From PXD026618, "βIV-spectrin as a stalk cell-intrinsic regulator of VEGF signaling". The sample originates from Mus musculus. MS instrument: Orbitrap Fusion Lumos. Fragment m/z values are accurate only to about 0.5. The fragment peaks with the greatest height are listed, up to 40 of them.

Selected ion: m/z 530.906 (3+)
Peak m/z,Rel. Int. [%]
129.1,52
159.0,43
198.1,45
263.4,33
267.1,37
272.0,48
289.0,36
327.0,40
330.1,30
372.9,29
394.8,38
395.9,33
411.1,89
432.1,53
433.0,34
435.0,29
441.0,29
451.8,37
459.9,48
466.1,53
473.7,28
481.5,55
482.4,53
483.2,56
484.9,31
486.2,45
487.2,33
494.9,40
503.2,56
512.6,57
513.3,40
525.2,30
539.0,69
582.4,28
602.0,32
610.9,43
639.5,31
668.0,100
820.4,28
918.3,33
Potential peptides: {"ASGGGSAGQPES(ph)PRPR": "very strong, 99%"}
Modifications: phosphorylation on S12
Elemental formula: C60H100N23O26P
Calculated mass: 1589.6947 Da
Species: Mus musculus
Stretches of unproven order: A1-S2, S6-Q9, P10-R14, P15-R16
Matched peaks: 159.0: b2, 272.0: y2, 330.1: b5, 484.9: b12-H3PO4++, 582.4: b13++ or y11-H3PO4++, 820.4: y7-H3PO4, 918.3: y7